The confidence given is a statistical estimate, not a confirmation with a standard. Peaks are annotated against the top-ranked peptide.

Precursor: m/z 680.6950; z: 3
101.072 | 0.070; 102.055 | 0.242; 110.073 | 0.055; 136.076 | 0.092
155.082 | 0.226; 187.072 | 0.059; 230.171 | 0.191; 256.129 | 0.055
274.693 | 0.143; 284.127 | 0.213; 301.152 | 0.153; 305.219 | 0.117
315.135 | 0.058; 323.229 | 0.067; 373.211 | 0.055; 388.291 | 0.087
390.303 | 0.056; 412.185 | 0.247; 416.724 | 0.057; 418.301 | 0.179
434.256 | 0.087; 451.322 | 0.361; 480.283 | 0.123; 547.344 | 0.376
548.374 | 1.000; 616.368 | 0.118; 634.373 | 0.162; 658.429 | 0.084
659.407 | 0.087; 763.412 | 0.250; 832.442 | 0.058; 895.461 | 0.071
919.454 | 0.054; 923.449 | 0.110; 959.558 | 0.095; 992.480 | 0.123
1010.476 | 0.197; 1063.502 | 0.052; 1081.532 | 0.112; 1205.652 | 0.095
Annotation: 451.322 is y1, 548.374 is y2, 274.693 is y2^2, 959.558 is y6, 480.283 is y6^2, 418.301 is b1, 547.344 is b2, 634.373 is b3, 763.412 is b4, 923.449 is b5, 1010.476 is b6, 1081.532 is b7, 658.429 is y3-H2O, 659.407 is y3-NH3, 616.368 is b3-H2O, 992.480 is b6-H2O, 1063.502 is b7-H2O, 390.303 is a1, 895.461 is a5, 155.082 is int(PG), 187.072 is int(GE), 256.129 is int(SAP), 284.127 is int(PGE), 412.185 is int(PGEQ), 101.072 is imm. Q, 102.055 is imm. E, 305.219 is intact tag
Proposed peptide: (+304.21)-LESEC(+57.02)SAPGEQPK(+304.21) [99%]
Modified residues: a TMTpro tag on the N-terminus, carbamidomethylation on C5 and a TMTpro tag on K13 | Elemental formula: C74[13C]14H144N18[15N]4O30S | Mass error: +6.9 ppm | Explained intensity: 82% | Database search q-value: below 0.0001 | Order taken from the database: P8-Q11

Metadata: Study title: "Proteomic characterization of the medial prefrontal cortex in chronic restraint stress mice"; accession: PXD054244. Sample: Mus musculus. The sample: material: medial prefrontal cortex. Enzyme: trypsin. MS instrument: Orbitrap Fusion Lumos.